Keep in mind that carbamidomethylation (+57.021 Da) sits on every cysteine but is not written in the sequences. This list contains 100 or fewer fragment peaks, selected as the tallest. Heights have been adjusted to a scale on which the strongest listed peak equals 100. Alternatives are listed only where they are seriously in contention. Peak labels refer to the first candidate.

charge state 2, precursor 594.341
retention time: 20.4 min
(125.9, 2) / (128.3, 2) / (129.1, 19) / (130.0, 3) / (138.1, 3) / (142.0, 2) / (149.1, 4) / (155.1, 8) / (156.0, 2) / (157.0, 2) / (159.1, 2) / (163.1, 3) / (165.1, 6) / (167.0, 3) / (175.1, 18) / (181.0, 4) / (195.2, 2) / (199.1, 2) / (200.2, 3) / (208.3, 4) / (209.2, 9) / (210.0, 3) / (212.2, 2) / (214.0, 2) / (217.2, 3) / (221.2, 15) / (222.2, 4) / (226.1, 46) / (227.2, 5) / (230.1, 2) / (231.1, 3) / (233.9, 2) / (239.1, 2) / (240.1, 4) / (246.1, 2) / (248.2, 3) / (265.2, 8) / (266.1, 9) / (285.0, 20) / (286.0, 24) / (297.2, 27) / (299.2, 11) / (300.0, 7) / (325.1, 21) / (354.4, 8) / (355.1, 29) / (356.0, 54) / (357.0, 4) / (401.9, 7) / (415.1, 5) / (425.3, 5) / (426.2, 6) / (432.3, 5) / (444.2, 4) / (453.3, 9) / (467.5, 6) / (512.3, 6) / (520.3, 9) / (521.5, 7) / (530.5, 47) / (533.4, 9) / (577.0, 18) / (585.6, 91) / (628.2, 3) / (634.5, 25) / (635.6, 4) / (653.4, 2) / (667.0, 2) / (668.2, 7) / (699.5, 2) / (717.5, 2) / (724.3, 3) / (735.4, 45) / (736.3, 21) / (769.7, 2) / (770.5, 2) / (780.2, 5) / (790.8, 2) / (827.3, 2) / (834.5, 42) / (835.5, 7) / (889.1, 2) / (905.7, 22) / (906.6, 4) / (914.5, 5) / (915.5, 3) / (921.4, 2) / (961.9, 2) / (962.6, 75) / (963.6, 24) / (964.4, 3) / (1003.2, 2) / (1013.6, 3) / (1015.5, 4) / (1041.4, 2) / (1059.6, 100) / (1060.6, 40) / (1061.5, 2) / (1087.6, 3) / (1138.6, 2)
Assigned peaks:
y(11)+ 1059.6
parent-H2O++ 585.6
y(10)+ 962.6
y(11)++ 530.5
b(2)+ 226.1
y(7)+ 735.4
y(8)+ 834.5
y(11)+ isotope 1060.6
y(6)+ 634.5
y(10)+ isotope 963.6
y(9)+ 905.7
y(7)+ isotope 736.3
y(1)+ 175.1
b(5)+ 453.3
b(2)-NH3+ 209.2
y(5)+ 533.4
b(3)-NH3+ 266.1
b(4)+ 354.4
b(3)-H2O+ 265.2
y(8)+ isotope 835.5
b(10)+ 914.5
y(4)+ 432.3
a(5)+ 425.3
y(9)+ isotope 906.6
y(6)+ isotope 635.6
b(2)-H2O+ 208.3
b(11)+ 1013.6
b(10)+ isotope 915.5
Sequence: KPGAVTTTSAVR
ID confidence: secure, 99%
Lower-ranked matches: -
Mods: none
Molecular formula: C50H90N16O17
Calculated monoisotopic mass: 1186.6670 Da
Cleavages seen: 10 of 11
Protein match: GTP cyclohydrolase 1 (folE, I7FU46)
Residues: 172-183
Organism: Mycolicibacterium smegmatis
Order taken from the database: S9-A10

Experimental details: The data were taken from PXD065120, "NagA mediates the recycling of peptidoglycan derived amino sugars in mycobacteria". Species of origin: Mycolicibacterium smegmatis. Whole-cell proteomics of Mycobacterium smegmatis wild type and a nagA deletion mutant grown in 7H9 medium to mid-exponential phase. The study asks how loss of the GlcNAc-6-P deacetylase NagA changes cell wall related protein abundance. Conditions of this sample: material: whole cells; medium: Middlebrook 7H9; time: mid-exponential phase (OD600 0.8); genotype: nagA deletion mutant. Digestion of the proteins employed trypsin. Mass spectrometer used: Orbitrap Fusion. Low-resolution MS/MS; allow 0.5 m/z on fragment masses.